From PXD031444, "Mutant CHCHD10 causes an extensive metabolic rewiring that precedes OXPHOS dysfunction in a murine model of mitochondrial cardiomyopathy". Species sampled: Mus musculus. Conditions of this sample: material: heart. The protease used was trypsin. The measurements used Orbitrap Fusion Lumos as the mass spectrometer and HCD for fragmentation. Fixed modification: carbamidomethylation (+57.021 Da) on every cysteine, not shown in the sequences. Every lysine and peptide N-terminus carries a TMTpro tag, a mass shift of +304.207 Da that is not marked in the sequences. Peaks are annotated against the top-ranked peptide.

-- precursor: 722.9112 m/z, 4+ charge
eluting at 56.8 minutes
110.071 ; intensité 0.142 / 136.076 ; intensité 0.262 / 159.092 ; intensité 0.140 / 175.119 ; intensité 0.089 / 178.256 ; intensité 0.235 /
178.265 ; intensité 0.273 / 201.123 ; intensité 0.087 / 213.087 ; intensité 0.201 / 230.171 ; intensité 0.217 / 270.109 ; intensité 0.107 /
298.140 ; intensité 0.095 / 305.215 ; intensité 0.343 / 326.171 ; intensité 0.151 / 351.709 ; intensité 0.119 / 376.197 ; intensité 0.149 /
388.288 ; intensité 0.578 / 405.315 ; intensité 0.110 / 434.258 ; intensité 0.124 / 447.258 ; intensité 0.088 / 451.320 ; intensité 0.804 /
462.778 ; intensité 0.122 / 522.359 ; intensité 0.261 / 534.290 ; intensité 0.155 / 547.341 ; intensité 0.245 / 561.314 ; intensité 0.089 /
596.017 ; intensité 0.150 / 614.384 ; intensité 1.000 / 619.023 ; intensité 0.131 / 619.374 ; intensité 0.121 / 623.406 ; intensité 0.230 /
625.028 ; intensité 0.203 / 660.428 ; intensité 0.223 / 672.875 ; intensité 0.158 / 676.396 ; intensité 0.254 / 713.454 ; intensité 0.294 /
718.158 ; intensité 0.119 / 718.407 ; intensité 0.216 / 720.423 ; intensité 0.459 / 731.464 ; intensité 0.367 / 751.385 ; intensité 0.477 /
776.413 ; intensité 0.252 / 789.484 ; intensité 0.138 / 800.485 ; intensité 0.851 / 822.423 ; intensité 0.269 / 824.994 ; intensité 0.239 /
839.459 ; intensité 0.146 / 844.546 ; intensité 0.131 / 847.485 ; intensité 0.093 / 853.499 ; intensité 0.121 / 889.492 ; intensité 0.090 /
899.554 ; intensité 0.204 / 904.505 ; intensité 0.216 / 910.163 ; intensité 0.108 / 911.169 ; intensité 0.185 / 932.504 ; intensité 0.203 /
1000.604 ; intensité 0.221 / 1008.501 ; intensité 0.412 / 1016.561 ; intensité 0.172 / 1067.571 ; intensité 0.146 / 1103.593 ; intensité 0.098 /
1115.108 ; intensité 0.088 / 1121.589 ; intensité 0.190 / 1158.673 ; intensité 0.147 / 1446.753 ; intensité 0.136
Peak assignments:
110.071  imm. H
136.076  imm. Y
305.215  intact tag
434.258  b1
451.320  y1
522.359  y2
547.341  b2
596.017  b10³⁺
623.406  y3
625.028  b11³⁺
660.428  b3
713.454  b4-H2O
718.407  parent-H2O⁴⁺
731.464  b4
824.994  b9²⁺
844.546  b5
853.499  y5
1016.561  y6
1103.593  y7
1115.108  y14²⁺
Ranking:
1) ELIALQEDKHSYETTAK: 0.99
Chemical formula: C110[13C]21H213N25[15N]6O40; Bonds covered: 12 of 16; Source protein: Sarcolemmal membrane-associated protein (Slmap, Q3URD3); Residues: 239-255; Neutral mass: 2887.616 Da